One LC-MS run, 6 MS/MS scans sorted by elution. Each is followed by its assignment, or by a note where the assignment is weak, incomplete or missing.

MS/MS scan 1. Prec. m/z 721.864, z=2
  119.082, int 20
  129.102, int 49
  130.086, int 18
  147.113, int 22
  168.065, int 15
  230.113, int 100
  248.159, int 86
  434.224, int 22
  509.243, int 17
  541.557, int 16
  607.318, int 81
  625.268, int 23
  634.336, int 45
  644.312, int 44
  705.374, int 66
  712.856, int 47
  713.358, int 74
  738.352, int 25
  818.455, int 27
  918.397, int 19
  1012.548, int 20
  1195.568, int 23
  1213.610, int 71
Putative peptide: unassigned

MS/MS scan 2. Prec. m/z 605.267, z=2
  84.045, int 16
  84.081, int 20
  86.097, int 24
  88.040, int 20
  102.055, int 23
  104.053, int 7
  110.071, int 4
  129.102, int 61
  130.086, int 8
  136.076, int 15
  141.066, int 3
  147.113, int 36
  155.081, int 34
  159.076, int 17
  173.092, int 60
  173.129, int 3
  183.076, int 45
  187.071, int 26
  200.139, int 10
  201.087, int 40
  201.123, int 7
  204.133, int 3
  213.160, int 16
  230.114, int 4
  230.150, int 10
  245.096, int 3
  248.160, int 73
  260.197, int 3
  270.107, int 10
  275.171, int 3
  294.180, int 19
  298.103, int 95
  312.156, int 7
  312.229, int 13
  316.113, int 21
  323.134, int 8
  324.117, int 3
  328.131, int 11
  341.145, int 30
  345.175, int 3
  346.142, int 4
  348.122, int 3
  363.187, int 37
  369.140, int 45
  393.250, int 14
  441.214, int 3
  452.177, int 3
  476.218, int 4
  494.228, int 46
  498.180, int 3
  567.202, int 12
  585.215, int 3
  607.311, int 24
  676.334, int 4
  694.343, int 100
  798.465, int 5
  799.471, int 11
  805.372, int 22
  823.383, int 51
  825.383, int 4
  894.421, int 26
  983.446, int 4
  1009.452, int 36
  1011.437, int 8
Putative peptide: unknown

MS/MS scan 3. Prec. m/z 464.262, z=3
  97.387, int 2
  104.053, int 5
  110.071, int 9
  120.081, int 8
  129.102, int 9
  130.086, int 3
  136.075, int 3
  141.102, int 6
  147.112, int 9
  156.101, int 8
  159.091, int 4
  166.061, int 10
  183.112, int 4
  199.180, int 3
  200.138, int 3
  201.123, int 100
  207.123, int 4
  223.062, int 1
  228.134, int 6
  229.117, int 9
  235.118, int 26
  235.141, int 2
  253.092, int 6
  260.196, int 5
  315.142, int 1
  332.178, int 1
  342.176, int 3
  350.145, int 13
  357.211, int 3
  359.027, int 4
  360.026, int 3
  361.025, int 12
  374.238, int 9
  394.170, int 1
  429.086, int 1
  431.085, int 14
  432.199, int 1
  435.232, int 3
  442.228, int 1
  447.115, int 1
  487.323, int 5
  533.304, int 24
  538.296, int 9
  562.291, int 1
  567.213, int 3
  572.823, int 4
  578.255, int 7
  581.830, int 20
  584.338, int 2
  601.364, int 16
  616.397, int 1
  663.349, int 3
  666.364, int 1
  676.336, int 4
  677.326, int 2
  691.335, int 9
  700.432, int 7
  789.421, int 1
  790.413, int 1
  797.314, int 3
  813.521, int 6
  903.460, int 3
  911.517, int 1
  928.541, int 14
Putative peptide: no peptide assigned

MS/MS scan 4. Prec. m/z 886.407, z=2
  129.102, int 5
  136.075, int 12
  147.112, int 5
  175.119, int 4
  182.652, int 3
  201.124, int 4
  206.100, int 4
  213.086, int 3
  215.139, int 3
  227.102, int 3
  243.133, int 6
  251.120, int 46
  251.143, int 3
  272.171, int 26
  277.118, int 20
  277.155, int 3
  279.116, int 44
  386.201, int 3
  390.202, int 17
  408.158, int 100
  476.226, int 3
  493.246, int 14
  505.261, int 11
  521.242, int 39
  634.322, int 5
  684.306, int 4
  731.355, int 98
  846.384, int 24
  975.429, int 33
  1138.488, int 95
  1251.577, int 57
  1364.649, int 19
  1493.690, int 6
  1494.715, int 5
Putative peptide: unknown

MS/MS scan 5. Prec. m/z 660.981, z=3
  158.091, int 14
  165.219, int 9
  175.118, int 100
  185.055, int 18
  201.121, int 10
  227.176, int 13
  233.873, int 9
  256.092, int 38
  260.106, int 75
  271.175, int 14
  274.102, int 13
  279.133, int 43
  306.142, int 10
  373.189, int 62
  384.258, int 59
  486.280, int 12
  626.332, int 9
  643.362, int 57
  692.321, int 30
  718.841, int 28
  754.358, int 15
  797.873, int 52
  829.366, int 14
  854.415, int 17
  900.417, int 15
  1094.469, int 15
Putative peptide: DSAISAFLEFAHGTSE[+14.0157]ER (prob. 20%); DSAISAFLEFAHGTSEE[+14.0157]R (prob. 20%)
The doubt is over which residue is modified.
Peak annotations (first sequence):
m/z 158.091: y1-NH3
m/z 175.118: y1
m/z 185.055: b2-H2O
m/z 201.121: internal-IS
m/z 256.092: b3-H2O
m/z 274.102: b3
m/z 306.142: internal-SAF
m/z 692.321: b7
m/z 718.841: y12^2+
m/z 754.358: y13^2+
m/z 797.873: y14^2+
m/z 854.415: y15^2+
m/z 900.417: y8

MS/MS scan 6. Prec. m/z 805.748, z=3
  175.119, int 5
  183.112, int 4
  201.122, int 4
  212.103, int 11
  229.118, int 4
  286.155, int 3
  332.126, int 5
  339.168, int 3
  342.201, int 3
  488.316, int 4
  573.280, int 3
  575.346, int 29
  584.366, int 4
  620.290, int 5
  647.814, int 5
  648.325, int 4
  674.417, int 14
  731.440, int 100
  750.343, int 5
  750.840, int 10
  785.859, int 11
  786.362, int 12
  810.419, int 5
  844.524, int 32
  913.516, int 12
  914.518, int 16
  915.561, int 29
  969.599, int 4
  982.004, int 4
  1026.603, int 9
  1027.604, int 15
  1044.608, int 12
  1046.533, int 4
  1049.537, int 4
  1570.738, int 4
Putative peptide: LDKSEKFDEFMEALGVSLVTR selected as M+1 (prob. 99%)
Intensity explained: 78% | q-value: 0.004
Peak annotations:
m/z 175.119: y1
m/z 201.122: a2
m/z 229.118: b2
m/z 332.126: internal-MEA
m/z 488.316: y4
m/z 573.280: b5
m/z 575.346: y5
m/z 620.290: b10^2+
m/z 674.417: y6
m/z 731.440: y7
m/z 750.343: b12^2+
m/z 750.840: b12^2+ isotope
m/z 785.859: b13^2+
m/z 786.362: b13^2+ isotope
m/z 844.524: y8
m/z 915.561: y9
m/z 1026.603: y10-H2O
m/z 1027.604: y10-H2O isotope
m/z 1044.608: y10
m/z 1570.738: b13

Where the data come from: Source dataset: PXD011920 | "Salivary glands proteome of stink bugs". Comparative proteomics of salivary glands from two phytophagous stink bugs, the invasive brown marmorated stink bug and the native southern green stink bug, to characterise salivary proteins potentially involved in plant-insect interactions. Salivary glands were dissected from mature females of each species and analysed by LC-MS/MS. Digest: trypsin. The mass spectrometer was Q Exactive Plus.